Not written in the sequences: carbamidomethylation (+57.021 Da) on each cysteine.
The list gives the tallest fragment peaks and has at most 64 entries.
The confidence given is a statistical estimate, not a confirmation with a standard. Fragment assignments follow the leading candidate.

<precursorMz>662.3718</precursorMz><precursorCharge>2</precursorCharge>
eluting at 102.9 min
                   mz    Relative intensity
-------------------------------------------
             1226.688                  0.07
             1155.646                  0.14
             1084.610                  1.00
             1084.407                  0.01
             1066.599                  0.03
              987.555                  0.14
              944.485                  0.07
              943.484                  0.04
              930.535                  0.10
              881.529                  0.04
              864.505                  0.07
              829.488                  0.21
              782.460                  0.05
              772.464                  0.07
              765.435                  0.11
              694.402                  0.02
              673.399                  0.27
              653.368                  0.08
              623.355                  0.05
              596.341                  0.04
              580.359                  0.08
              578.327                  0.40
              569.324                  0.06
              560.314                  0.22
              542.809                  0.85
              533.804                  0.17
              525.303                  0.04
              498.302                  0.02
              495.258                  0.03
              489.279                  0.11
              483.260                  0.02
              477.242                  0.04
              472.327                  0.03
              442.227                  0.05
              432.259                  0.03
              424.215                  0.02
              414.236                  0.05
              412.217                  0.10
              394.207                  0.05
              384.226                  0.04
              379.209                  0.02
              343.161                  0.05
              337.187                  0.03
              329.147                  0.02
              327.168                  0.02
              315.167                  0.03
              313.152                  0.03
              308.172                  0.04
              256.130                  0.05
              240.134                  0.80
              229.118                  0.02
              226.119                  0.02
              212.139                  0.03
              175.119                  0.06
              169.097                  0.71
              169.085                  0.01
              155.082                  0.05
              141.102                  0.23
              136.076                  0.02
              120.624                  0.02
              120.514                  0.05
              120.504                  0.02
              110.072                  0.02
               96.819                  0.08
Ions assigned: y1 +R = 175.12; y4 +GSI = 432.26; y5 +G = 489.28; y6 +A = 560.31; y7 +I = 673.40; y8 +V = 772.46; y9 +G = 829.49; y10 +T = 930.54; y11 +G = 987.56; y12 +P = 1084.61; y12^2 = 542.81; y13 +A = 1155.65; y13^2 = 578.33; y14 +A = 1226.69; b2 +PA = 169.10; b3 +A = 240.13; b4 +P = 337.19; b5 +G = 394.21; b6 +T = 495.26; y12-H2O = 1066.60; y12-H2O^2 = 533.80; y13-H2O^2 = 569.32; b6-H2O = 477.24; a2 = 141.10; a3 = 212.14; parent-H2O^2 = 653.37; internal-PG = 155.08; internal-APG = 226.12; internal-PGT = 256.13; internal-PGTG = 313.15; internal-GTGV = 315.17; internal-APGT = 327.17; internal-PGTGV = 412.22; internal-PGTGVI = 525.30
Possible sequences:
1. PAAPGTGVIAGGSIR [0.99]
Mods: none
Formula: C57H98N18O18
Calculated monoisotopic mass: 1322.7306 Da

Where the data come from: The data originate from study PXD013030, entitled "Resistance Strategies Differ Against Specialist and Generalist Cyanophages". The sample: organism: Synechococcus; treatment: uninfected. The digest was prepared with trypsin. Mass spectrometer Q Exactive, fragmentation HCD.